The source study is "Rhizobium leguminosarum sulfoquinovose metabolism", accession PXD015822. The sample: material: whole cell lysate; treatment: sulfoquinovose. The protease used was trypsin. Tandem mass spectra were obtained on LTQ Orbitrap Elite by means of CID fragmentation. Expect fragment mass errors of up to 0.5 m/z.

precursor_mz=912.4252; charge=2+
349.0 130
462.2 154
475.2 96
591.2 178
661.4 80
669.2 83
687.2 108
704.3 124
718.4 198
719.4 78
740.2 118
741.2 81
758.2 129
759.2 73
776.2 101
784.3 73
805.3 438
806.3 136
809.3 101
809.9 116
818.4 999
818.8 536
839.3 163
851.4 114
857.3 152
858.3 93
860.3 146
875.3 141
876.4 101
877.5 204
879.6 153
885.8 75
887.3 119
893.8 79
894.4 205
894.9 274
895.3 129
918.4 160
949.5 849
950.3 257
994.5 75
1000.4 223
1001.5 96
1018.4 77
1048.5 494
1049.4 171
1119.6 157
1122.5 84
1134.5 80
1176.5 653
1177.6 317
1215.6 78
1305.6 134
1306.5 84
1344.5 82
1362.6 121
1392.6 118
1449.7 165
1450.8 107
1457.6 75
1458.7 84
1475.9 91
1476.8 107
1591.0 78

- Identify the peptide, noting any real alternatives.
  STWGSEGAVMNLEIDSK
How sure: 99%

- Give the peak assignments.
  [(349.0, "y3"), (462.2, "y4"), (591.2, "y5"), (704.3, "y6"), (818.4, "y7"), (949.5, "y8"), (475.2, "y8++"), (1048.5, "y9"), (1119.6, "y10"), (1176.5, "y11"), (1305.6, "y12"), (1392.6, "y13"), (1449.7, "y14"), (818.8, "y15++"), (776.2, "b8"), (875.3, "b9"), (1362.6, "b13"), (1475.9, "b14"), (1591.0, "b15"), (687.2, "b7-H2O"), (758.2, "b8-H2O"), (857.3, "b9-H2O"), (1215.6, "b12-H2O"), (1344.5, "b13-H2O"), (1457.6, "b14-H2O"), (1458.7, "b14-NH3"), (759.2, "b8-H2O M+1"), (858.3, "b9-H2O M+1"), (876.4, "b9 M+1"), (950.3, "y8 M+1"), (1049.4, "y9 M+1"), (1177.6, "y11 M+1"), (1306.5, "y12 M+1"), (1450.8, "y14 M+1")]

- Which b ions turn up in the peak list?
  b8, b9, b13, b14 and b15.

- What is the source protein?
  Large ribosomal subunit protein bL31 (rpmE, B5ZPA7, Rhizobium leguminosarum), residues 26 to 42.